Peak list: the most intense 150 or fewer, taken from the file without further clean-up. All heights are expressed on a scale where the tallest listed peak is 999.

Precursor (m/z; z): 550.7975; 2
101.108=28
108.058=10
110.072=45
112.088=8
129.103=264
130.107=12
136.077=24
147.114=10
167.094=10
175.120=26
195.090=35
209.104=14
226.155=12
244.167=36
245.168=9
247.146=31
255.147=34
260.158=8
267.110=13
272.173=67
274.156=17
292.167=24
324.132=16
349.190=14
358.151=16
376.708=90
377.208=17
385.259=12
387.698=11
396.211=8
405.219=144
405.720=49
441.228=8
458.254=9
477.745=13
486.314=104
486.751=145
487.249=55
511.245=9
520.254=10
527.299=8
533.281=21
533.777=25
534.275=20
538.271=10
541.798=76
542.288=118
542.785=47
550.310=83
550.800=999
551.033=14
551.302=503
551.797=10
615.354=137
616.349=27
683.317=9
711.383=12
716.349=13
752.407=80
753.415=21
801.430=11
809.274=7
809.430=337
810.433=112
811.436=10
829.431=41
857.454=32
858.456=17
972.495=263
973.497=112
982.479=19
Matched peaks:
* 101.108 = a1
* 110.072 = imm(H)
* 112.088 = imm(R-NH3)
* 136.077 = imm(Y)
* 167.094 = int. GH-CO
* 175.120 = y1
* 195.090 = int. GH
* 255.147 = y2-NH3
* 267.110 = int. HE
* 272.173 = y2
* 274.156 = b2-H2O
* 292.167 = b2
* 324.132 = int. GHE
* 349.190 = b3
* 358.151 = int. YGH
* 376.708 = y6^2+
* 377.208 = y6^2+ M+1
* 385.259 = y3
* 396.211 = y7-H2O^2+
* 405.219 = y7^2+
* 405.720 = y7^2+ M+1
* 477.745 = y8-H2O^2+
* 486.751 = y8^2+
* 487.249 = y8^2+ M+1
* 541.798 = precursor-H2O^2+
* 542.288 = precursor-NH3^2+
* 542.785 = precursor-NH3^2+ M+1
* 550.800 = precursor^2+
* 551.302 = precursor^2+ M+1
* 615.354 = y5
* 752.407 = y6
* 753.415 = y6 M+1
* 801.430 = a7
* 809.430 = y7
* 810.433 = y7 M+1
* 811.436 = y7 M+2
* 829.431 = b7
* 972.495 = y8
* 973.497 = y8 M+1
Proposed peptide: KYGHETIPR
Confidence in the match: 99%
Elemental formula: C49H77N15O14
Mass error: +2.7 ppm
Intensity explained: 81%
Backbone bonds with an ion: 7 of 8
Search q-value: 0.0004
Specificity: one end was not made by the enzyme
Residues whose order the peaks leave open: E5-T6

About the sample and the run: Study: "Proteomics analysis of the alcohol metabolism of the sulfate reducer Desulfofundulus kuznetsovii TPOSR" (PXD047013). The sample is from Desulfofundulus sp. TPOSR. Sample conditions: strain: TPOSR (DSM 110707); genome: GCF_011393055.1; material: cells; treatment: methanol (20 mM) as electron donor; time: mid-exponential phase. Peptides were produced with trypsin as the protease. Instrument: Orbitrap Exploris 480, HCD.